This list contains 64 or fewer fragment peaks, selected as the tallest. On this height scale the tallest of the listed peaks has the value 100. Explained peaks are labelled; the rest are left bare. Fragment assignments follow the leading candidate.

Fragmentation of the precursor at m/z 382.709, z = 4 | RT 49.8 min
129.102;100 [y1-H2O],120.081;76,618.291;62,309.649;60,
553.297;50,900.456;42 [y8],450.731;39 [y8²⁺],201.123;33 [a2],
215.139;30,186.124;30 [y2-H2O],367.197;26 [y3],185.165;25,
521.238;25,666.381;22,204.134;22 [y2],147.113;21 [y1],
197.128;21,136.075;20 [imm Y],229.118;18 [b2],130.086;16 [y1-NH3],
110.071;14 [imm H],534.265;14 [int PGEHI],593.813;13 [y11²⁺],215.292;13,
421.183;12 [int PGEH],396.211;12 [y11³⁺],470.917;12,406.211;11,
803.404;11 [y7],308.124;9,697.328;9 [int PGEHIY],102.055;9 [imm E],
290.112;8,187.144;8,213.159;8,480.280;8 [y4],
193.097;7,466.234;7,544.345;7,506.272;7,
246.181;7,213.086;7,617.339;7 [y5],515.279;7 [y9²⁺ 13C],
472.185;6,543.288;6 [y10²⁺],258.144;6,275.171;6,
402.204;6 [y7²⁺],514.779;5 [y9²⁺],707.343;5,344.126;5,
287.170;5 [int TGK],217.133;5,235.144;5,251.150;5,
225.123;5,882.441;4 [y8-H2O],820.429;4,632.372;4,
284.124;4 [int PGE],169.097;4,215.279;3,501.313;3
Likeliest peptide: VELTGKPGEHIYGK
Match probability: 0.99
Elemental formula: C69H110N18O21
Matched intensity: 48%
Bond coverage: 11 of 13
Observed mass: 1526.807 Da
Stretches of unproven order: V1-E2, G8-E9

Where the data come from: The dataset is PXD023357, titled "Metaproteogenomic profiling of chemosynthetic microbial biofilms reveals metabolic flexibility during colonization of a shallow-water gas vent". Sample details: organism: microbial mat metagenome (Epsilon- and Gammaproteobacteria); material: filamentous microbial biofilm; setting: shallow-water marine gas vent, about 3 m depth; extract: total protein, Laemmli buffer and urea, in-gel trypsin digest; method: label-free nanoLC-MS/MS, C18, Q Exactive HF, data-dependent acquisition. The digestion used trypsin.